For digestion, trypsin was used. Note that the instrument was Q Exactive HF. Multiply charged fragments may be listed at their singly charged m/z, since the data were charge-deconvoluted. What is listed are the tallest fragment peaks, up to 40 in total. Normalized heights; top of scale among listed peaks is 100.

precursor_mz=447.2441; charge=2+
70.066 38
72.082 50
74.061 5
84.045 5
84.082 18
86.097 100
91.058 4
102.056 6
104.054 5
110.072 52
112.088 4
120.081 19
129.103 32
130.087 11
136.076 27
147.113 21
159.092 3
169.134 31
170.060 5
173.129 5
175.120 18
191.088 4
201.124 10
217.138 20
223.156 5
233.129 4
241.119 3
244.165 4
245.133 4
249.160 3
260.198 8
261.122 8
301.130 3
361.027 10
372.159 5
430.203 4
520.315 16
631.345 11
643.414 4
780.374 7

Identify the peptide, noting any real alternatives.
LMEPYLK (probable, 90%)

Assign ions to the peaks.
m/z 70.07: imm(P)
m/z 84.05: imm(E-H2O)
m/z 84.08: imm(K-NH3)
m/z 86.10: imm(L/I)
m/z 102.06: imm(E)
m/z 104.05: imm(M)
m/z 129.10: y1-H2O
m/z 130.09: y1-NH3
m/z 136.08: imm(Y)
m/z 147.11: y1
m/z 217.14: a2
m/z 233.13: int(PY-CO)
m/z 245.13: b2
m/z 260.20: y2
m/z 261.12: int(PY)
m/z 520.32: y4
m/z 631.35: y5-H2O

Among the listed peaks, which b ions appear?
b2.